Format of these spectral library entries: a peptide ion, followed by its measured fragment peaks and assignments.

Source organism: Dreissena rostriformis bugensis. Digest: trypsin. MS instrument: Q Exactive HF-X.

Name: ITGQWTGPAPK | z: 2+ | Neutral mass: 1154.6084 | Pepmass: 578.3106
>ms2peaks
	101.071 | 105 (immonium Q)
	102.055 | 129
	110.071 | 354
	120.081 | 472
	129.102 | 999 (y1-H2O)
	130.086 | 149 (y1-NH3)
	136.076 | 465
	142.122 | 107
	147.113 | 264 (y1)
	157.097 | 108
	171.113 | 134
	175.119 | 216
	185.092 | 115
	187.144 | 337 (a2)
	197.128 | 86 (b2-H2O)
	215.139 | 255 (b2)
	226.155 | 132 (y2-H2O)
	242.186 | 88
	244.165 | 271 (y2)
	253.093 | 338
	265.118 | 85
	267.110 | 105
	275.208 | 191
	382.136 | 127
	412.255 | 109 (y4)
	432.256 | 89
	469.276 | 244 (y5)
	570.328 | 255 (y6)
	586.222 | 297
	594.827 | 141
	600.345 | 204
	699.308 | 174
	720.397 | 85
	756.405 | 367 (y7)
	807.444 | 176
	809.881 | 89
	810.375 | 106
	941.483 | 401 (y9)
	1033.534 | 311
	1042.531 | 205 (y10)
Posterior probability: 0.99

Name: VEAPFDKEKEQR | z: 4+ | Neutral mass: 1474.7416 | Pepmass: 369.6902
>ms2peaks
	102.055 | 367 (immonium E)
	110.072 | 367
	120.081 | 305 (immonium F)
	124.039 | 158
	129.102 | 999
	132.081 | 222
	136.076 | 166
	141.102 | 131
	149.045 | 207
	155.082 | 338
	159.091 | 369
	167.055 | 131
	170.060 | 779
	173.092 | 318
	175.119 | 577 (y1)
	186.124 | 148
	201.124 | 276 (a2)
	205.064 | 198
	217.134 | 348
	299.061 | 196
	303.179 | 285 (y2)
	327.076 | 229
	392.872 | 774 (y9+++)
	409.231 | 256 (y6++)
	417.245 | 251
	430.254 | 262
	432.219 | 220 (y3)
	435.236 | 176
	465.772 | 320
	466.744 | 291 (y7++)
	521.286 | 187
	531.770 | 131 (y8-NH3++)
	534.303 | 183
	540.280 | 791 (y8++)
	546.291 | 299
	560.316 | 278 (y4)
	588.805 | 368 (y9++)
	674.382 | 331
	689.360 | 317 (y5)
	932.474 | 305 (y7)
Posterior probability: 0.90

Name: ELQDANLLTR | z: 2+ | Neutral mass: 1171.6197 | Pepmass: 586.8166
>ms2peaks
	101.071 | 406 (immonium Q)
	104.053 | 240
	120.081 | 791
	129.102 | 686
	130.086 | 210
	136.076 | 382
	147.113 | 340
	171.077 | 217
	175.091 | 354
	175.119 | 675 (y1)
	185.165 | 248
	189.087 | 205
	197.129 | 606
	199.108 | 283
	203.085 | 255
	210.026 | 203
	213.161 | 210
	215.139 | 697 (a2)
	219.149 | 294
	225.123 | 265 (b2-H2O)
	227.102 | 278
	242.150 | 183 (LQ internal)
	244.093 | 259 (QD internal)
	276.167 | 324 (y2)
	353.182 | 256 (b3-H2O)
	389.250 | 308 (y3)
	456.749 | 274 (y8-H2O++)
	502.334 | 221 (y4)
	616.378 | 413 (y5)
	621.331 | 205
	687.415 | 490 (y6)
	727.847 | 210
	783.371 | 405
	784.385 | 282 (b7)
	802.442 | 999 (y7)
	898.390 | 239
	913.455 | 343
	914.438 | 241
	930.503 | 542 (y8)
	969.433 | 285
Posterior probability: 0.99